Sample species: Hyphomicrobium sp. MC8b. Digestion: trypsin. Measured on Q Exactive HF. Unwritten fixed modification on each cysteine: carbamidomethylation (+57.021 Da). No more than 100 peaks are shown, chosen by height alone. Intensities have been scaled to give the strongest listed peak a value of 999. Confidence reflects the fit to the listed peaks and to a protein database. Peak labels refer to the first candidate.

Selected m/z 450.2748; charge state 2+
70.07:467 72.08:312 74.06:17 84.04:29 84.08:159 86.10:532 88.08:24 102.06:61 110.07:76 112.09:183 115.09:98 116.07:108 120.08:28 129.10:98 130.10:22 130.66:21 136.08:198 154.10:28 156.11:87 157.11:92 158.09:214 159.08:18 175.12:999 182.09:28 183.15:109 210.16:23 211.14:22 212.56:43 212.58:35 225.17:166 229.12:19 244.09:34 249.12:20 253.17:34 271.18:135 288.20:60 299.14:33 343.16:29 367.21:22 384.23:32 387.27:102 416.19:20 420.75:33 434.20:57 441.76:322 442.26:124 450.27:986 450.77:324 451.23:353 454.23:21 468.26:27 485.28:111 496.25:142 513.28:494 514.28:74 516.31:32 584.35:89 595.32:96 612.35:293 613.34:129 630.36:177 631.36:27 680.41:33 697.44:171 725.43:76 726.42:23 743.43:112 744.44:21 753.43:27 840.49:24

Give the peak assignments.
m/z 72.08: Imm-V
m/z 86.10: Imm-L/I
m/z 112.09: Imm-R-NH3
m/z 157.11: y1-H2O
m/z 158.09: y1-NH3
m/z 175.12: y1
m/z 229.12: internal ID
m/z 244.09: internal DAG
m/z 253.17: b2-NH3
m/z 271.18: y2-NH3
m/z 288.20: y2
m/z 343.16: internal DAGV
m/z 367.21: b3-H2O
m/z 387.27: y3
m/z 441.76: precursor-NH3++
m/z 442.26: precursor-NH3++ M+1
m/z 450.27: precursor++
m/z 450.77: precursor++ M+1
m/z 485.28: a5
m/z 496.25: b5-NH3
m/z 513.28: b5
m/z 514.28: b5 M+1
m/z 584.35: a6
m/z 595.32: b6-NH3
m/z 612.35: b6
m/z 630.36: y6
m/z 631.36: y6 M+1
m/z 697.44: a7
m/z 725.43: b7
m/z 726.42: y7-NH3

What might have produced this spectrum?
RIDAGVLR
Conf.: 0.95

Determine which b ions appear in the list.
b5, b6 and b7.

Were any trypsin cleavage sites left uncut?
The missed-cleavage count is 1, with no cut after R1.